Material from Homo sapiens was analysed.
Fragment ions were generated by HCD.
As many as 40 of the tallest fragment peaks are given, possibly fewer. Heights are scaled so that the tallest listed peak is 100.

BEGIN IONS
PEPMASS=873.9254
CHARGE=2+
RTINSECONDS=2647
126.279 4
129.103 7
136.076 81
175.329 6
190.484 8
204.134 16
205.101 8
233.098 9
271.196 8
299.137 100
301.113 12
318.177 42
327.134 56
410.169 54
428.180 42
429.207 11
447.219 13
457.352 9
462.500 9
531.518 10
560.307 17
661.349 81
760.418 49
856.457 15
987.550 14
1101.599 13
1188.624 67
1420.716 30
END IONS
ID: YYTMSNNLVTLENGK
Confidence: very strong
Modified residues: none | Formula: C76H119N19O26S | Mass error: +3.9 ppm | Explained intensity: 91% | Backbone bonds with an ion: 11 of 14 | From protein: CD40 ligand (CD40LG, P29965) | Protein positions: 145-159 | Observed mass: 1745.836 Da
Identified fragments:
* 129.103 = y1-H2O+
* 136.076 = imm. Y
* 204.134 = y2+
* 205.101 = TM-CO internal
* 233.098 = TM internal
* 299.137 = a2+
* 301.113 = ENG internal
* 318.177 = y3+
* 327.134 = b2+
* 410.169 = b3-H2O+
* 428.180 = b3+
* 429.207 = y4-H2O+
* 447.219 = y4+
* 560.307 = y5+
* 661.349 = y6+
* 760.418 = y7+
* 987.550 = y9+
* 1101.599 = y10+
* 1188.624 = y11+
* 1420.716 = y13+